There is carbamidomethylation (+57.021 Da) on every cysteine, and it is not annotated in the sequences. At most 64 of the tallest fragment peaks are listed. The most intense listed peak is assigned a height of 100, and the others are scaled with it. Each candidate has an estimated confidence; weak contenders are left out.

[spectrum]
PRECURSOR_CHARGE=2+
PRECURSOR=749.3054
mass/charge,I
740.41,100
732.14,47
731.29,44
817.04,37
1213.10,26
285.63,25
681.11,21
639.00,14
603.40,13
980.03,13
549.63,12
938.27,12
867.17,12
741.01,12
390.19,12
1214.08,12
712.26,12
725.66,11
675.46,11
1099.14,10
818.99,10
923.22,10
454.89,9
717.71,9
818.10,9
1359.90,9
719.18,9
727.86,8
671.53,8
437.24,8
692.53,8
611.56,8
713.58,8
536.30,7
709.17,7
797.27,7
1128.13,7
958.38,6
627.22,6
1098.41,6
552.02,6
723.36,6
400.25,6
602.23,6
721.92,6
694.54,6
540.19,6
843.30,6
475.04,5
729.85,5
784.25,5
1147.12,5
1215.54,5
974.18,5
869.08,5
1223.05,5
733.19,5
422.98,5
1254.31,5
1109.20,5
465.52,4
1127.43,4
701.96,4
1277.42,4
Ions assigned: 390.19 y3 +NEK, 681.11 y5 +YQ, 867.17 y7 +AD, 938.27 y8 +A, 1098.41 y9 +C, 549.63 y9++, 1213.10 y10 +D, 701.96 b6, 817.04 b7 +D, 980.03 b8 +Y, 740.41 prec-H2O++, 818.10 b7 iso1, 1214.08 y10 iso1
Putative peptide: HFDCAADYQNEK [99%]
Modified residues: only the fixed ones
Chemical formula: C63H88N18O23S
Calculated mass: 1496.5990 Da
Intensity explained: 37%
Bonds covered: 8 of 11
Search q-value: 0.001
Protein: NADP-dependent oxidoreductase domain-containing protein (KP509_06G069100, A0A8T2UPT4)
Location: 43-54
Protein's organism: Ceratopteris richardii
Precursor neutral mass: 1496.596 Da
Order taken from the database: H1-F2, N10-K12

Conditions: The specimen is from Ceratopteris richardii. Recorded for this sample: run type: fraction series; material: frond extract; extract: native extract, size exclusion chromatography. The proteins underwent trypsin digestion. Instrument: Orbitrap Fusion. Expect fragment mass errors of up to 0.5 m/z.